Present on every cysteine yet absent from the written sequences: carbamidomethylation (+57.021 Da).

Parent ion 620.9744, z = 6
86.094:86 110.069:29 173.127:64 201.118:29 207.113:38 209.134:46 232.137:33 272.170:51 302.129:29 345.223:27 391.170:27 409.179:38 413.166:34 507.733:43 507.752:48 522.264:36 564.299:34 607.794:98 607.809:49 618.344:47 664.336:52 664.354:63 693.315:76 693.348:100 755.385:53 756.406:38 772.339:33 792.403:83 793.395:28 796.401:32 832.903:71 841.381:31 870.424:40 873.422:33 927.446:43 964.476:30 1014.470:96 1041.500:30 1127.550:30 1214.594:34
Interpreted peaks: 86.094 = immonium L/I; 110.069 = immonium H; 232.137 = y2; 345.223 = y3; 391.170 = b4-18; 409.179 = b4; 507.752 = y9^2; 522.264 = b5; 607.794 = y11^2; 618.344 = y5; 664.336 = y12^2; 693.315 = b7; 755.385 = y6; 792.403 = b8; 832.903 = b17^2; 870.424 = y7; 873.422 = b18-18^2; 927.446 = y8; 964.476 = b10; 1014.470 = y9; 1127.550 = y10; 1214.594 = y11
Likeliest peptide: HVGDLGNVTADKDGVADVSIEDSVISLSGDHCIIGR
Confidence: 0.90
Mods: only the fixed ones
Monoisotopic mass: 3719.8061 Da
Backbone bonds with an ion: 16 of 35
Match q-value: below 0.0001
Organism: Homo sapiens
Order not shown by the fragments: H1-D4, G6-N7, T9-A10, D11-D17, V18-V24, C32-I33, G35-R36

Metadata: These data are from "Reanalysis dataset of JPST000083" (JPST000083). Origin (species): Homo sapiens. Protease for the digest: trypsin. Spectra were acquired on TripleTOF 5600.